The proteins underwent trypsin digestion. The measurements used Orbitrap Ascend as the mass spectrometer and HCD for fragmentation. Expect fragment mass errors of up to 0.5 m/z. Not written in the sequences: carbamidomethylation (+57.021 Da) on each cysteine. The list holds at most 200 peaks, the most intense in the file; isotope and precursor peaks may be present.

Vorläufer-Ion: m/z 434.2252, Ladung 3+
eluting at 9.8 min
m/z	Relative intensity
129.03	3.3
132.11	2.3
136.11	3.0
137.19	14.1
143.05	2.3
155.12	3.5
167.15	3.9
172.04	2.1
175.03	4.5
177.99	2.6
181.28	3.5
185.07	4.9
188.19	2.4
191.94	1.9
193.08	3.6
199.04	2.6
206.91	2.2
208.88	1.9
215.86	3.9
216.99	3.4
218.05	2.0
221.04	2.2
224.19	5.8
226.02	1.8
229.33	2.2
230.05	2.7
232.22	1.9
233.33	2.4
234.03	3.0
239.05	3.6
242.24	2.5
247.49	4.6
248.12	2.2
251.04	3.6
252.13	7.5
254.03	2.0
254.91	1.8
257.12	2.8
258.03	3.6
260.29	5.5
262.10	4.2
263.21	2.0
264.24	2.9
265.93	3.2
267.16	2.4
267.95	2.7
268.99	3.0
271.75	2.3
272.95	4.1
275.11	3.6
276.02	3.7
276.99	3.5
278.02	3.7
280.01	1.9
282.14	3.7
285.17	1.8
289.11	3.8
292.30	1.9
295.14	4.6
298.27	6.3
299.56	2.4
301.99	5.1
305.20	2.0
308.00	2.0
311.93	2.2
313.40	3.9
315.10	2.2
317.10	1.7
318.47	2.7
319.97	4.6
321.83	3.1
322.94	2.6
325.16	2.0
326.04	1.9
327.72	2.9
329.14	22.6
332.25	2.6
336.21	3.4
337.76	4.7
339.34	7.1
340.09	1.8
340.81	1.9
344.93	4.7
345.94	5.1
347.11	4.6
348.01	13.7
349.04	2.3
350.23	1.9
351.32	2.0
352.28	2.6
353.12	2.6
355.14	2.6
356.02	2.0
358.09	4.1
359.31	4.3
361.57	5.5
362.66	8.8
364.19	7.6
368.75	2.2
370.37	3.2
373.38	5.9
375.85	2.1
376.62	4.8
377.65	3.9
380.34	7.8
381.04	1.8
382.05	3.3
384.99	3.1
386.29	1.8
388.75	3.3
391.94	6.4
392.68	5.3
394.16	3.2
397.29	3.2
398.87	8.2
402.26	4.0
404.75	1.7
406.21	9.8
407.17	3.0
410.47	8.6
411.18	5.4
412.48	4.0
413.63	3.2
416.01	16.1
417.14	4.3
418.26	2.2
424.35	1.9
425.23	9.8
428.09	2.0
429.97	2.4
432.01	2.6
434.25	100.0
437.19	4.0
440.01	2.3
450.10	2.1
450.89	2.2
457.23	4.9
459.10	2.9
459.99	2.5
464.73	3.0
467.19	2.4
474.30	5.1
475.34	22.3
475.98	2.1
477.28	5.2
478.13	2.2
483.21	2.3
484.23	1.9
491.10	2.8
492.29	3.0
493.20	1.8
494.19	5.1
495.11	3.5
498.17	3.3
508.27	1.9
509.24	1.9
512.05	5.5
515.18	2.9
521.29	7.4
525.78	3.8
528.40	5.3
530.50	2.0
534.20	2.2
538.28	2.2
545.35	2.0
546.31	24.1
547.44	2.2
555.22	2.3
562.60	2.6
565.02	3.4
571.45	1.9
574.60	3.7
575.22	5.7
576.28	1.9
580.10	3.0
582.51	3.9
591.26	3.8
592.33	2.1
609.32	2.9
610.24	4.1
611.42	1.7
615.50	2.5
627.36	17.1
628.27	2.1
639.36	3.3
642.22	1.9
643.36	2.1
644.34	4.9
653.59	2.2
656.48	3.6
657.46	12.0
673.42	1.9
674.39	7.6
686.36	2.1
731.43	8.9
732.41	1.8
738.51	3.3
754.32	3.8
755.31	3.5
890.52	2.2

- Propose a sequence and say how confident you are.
  K(+8)CNTDQAGR(+10)PK(+8), probability 99%

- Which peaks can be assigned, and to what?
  {"546.31": "y5", "475.34": "y4", "627.36": "b5", "137.19": "y1-H2O", "674.39": "y6", "252.13": "y2", "411.18": "b3", "155.12": "y1", "890.52": "y8", "418.26": "y3", "547.44": "y5 M+1", "628.27": "b5 M+1", "386.29": "y7-H2O++", "404.75": "b7-H2O++"}